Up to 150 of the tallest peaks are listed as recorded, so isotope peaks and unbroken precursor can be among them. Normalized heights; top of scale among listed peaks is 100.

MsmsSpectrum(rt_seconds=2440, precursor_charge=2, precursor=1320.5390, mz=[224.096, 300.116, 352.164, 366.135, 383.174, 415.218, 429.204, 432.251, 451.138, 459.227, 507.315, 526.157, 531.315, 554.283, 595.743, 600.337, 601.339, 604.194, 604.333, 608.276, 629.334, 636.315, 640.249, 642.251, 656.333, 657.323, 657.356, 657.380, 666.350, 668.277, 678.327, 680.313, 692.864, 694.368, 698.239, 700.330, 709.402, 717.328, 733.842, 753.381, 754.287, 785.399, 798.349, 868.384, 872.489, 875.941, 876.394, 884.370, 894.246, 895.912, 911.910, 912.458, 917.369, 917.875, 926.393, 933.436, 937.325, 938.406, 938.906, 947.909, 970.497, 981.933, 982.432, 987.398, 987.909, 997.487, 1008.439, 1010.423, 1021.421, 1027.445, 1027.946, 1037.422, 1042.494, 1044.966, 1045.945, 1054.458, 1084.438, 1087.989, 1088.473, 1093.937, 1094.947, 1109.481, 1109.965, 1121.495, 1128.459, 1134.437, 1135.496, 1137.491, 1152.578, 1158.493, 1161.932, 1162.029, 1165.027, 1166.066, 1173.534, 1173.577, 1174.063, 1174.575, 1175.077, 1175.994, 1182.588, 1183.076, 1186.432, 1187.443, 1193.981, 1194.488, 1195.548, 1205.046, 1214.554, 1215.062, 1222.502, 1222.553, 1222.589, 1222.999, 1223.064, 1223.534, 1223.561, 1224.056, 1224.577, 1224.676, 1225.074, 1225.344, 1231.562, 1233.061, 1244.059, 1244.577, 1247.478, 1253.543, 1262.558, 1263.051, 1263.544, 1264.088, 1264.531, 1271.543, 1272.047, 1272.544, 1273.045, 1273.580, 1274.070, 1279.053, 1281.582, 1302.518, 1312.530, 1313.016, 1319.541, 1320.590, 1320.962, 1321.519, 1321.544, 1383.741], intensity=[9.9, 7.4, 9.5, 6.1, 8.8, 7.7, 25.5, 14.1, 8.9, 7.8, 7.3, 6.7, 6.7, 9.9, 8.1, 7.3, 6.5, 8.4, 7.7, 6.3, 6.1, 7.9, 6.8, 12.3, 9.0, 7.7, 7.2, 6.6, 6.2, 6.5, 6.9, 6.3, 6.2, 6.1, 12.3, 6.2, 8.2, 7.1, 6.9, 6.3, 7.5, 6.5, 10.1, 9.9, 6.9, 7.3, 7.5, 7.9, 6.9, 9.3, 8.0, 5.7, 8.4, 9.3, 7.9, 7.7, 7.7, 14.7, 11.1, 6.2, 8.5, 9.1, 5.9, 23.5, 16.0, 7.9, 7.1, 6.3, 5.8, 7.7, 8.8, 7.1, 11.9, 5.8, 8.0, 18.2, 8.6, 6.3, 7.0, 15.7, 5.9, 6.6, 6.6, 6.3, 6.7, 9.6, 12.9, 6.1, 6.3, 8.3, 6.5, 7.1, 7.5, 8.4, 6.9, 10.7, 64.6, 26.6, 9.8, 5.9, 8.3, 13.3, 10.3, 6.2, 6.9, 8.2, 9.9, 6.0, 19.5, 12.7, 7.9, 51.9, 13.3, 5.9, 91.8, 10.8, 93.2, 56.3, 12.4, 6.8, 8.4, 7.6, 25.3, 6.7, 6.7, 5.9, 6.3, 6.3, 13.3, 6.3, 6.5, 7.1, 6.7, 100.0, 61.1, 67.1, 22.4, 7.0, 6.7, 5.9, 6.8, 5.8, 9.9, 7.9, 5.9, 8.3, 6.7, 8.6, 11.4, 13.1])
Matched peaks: y4 432.251, y5 531.315, y8 884.370, y6-H3PO4 600.337, y6-H2O 680.313, y7-H3PO4 657.356, y10-H3PO4 1010.423, y11-H3PO4 1109.481, y14-H3PO4^2 733.842, y19-H3PO4^2 987.398, b22-H3PO4^2 1084.438, p-H3PO4^2 1271.543, p-H3PO4^2 13C 1272.047, p-H3PO4^2 13C2 1272.544, p-H3PO4^2 13C3 1273.045
Proposed sequence: VGLSPDS(+79.97)PAGDRNSVGS(+79.97)EGS(+79.97)VGSIR
Match probability: 35%
Could also be: VGLS(+79.97)PDSPAGDRNSVGS(+79.97)EGS(+79.97)VGSIR [15%]; VGLSPDSPAGDRNS(+79.97)VGS(+79.97)EGS(+79.97)VGSIR [10%]; VGLSPDS(+79.97)PAGDRNS(+79.97)VGSEGS(+79.97)VGSIR [5%]
Too few site-determining ions to place the modification firmly.

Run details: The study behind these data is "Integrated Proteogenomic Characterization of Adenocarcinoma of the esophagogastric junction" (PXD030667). Sample from Homo sapiens. Digestion enzyme: trypsin. Instrument used: autoflex.